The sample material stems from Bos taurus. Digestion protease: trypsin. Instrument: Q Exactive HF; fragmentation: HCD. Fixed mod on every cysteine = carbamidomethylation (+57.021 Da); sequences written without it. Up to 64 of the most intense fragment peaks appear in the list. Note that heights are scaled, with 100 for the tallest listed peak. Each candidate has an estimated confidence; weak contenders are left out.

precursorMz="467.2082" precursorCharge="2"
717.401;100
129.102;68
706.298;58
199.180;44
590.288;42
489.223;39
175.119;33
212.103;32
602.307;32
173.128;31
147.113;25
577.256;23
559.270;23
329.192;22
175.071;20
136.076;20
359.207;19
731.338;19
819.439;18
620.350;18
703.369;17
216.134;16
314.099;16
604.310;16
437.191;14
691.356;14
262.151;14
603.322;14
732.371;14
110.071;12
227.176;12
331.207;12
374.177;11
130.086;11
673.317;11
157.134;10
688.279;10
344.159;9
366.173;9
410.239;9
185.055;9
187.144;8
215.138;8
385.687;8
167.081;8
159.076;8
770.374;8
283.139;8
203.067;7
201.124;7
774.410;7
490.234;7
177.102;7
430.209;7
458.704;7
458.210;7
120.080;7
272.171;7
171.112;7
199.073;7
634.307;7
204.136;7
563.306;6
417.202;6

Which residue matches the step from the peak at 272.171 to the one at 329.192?
Peak-to-peak difference 57.021; matches glycine (G), residue mass 57.021.

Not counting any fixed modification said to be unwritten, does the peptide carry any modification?
No, none.

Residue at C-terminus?
The residue is arginine (R).

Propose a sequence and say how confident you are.
DSELCGPR
Confidence: near certain

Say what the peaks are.
y4 489.223
y1 175.119
y5 602.307
y3 329.192
a2 175.071
b3-18 314.099
y6^2 366.173
b2-18 185.055
b2 203.067
y2 272.171

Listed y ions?
y1, y2, y3, y4, y5 and y6.

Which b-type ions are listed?
b2.

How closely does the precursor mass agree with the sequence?
Expected m/z 467.2084; deviation -0.4 ppm.

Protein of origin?
Protein HP-25 homolog 1 (Q2KIX7), residues 35 to 42; the same sequence is also encoded elsewhere (other genes: 1).